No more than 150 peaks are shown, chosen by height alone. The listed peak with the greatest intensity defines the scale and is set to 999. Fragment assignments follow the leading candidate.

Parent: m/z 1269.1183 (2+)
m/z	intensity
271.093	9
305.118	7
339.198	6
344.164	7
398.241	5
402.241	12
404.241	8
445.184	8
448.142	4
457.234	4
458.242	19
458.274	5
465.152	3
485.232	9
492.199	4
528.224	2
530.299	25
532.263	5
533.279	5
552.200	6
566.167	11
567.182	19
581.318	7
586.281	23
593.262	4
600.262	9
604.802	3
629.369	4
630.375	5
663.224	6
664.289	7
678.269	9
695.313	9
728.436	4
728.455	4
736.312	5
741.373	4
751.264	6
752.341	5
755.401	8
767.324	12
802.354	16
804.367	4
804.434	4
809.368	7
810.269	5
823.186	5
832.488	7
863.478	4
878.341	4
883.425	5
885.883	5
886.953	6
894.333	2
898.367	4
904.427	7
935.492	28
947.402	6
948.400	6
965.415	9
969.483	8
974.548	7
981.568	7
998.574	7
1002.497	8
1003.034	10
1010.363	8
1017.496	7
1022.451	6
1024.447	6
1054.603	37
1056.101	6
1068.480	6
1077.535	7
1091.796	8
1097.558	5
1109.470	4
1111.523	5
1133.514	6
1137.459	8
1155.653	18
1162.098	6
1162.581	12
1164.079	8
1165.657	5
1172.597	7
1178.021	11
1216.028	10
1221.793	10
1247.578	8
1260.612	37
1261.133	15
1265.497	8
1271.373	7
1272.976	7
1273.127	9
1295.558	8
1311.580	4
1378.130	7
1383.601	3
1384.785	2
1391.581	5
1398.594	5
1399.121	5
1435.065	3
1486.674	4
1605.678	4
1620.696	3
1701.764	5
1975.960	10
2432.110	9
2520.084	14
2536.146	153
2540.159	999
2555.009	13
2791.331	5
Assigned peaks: {"1054.603": "y10", "1260.612": "parent-NH3^2+", "530.299": "y4", "586.281": "b5", "1155.653": "y11", "802.354": "b7", "402.241": "y3", "965.415": "b8", "948.400": "b8-NH3", "947.402": "b8-H2O", "1022.451": "b9", "1097.558": "y21^2+", "457.234": "b4", "728.436": "y6", "629.369": "y5", "1620.696": "b16-NH3"}
Best candidate: TNQLEDTYGMSAATGPATVVQNLR
P(correct): 0.90
Elemental formula: C106H173N31O39S | Monoisotopic mass: 2536.2228 Da | Explained intensity: 10% | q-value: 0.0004 | Taxon: Mus musculus

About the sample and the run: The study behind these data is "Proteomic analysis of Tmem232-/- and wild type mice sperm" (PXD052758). The origin of the sample is Mus musculus. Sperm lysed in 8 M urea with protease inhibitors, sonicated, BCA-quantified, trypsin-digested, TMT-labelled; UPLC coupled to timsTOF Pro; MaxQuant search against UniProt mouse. Recorded for this sample: material: sperm from caudal epididymis; time: 8 weeks old; multiplexed genotypes: Tmem232 knockout and wild type. Peptides were generated by digestion with trypsin. Measurements were performed with timsTOF Pro as the instrument. Fragment m/z values are singly charged equivalents where a charge could be assigned, and as recorded otherwise.